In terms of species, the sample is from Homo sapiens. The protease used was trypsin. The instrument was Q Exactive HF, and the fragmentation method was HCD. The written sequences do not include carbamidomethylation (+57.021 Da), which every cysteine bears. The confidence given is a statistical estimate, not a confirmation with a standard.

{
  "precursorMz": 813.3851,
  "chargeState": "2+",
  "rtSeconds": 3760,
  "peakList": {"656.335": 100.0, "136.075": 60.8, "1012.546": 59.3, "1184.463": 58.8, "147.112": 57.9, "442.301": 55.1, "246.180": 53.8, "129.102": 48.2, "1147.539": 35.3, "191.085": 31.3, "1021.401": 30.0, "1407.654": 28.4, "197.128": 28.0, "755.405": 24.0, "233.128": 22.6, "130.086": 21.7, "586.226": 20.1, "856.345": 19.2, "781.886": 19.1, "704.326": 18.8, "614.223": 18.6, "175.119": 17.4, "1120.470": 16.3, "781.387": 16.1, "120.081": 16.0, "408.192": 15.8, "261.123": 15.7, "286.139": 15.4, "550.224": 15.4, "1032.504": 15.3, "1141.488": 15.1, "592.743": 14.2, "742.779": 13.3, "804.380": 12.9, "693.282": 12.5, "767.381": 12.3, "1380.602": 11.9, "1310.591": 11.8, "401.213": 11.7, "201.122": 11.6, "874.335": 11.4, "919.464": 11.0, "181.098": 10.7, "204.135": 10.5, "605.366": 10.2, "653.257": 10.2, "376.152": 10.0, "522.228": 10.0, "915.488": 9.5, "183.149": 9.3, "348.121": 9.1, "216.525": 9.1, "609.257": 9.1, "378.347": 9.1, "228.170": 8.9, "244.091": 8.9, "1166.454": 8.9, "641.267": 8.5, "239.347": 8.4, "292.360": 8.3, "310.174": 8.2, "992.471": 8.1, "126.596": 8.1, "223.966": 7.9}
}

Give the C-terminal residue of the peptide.
It is lysine (K).

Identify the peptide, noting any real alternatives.
1) EAM[Oxidation]EHPYFYPVVK - 99%

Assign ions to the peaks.
120.081 imm. F; 129.102 y1-H2O; 130.086 y1-NH3; 136.075 imm. Y; 147.112 y1; 197.128 PV internal; 228.170 y2-H2O; 233.128 PY-CO internal; 246.180 y2; 261.123 PY internal; 348.121 b3; 408.192 PYF internal; 442.301 y4; 550.224 b5-CH4SO; 586.226 a5; 592.743 b9(2+); 605.366 y5; 614.223 b5; 641.267 b10(2+); 781.387 p-CH4SO(2+); 781.886 p-CH4SO(2+) M+1; 804.380 p-H2O(2+); 874.335 b7; 915.488 y7; 1012.546 y8; 1021.401 b8; 1120.470 b9-CH4SO; 1166.454 b9-H2O; 1184.463 b9; 1380.602 b11; 1407.654 y11-H2O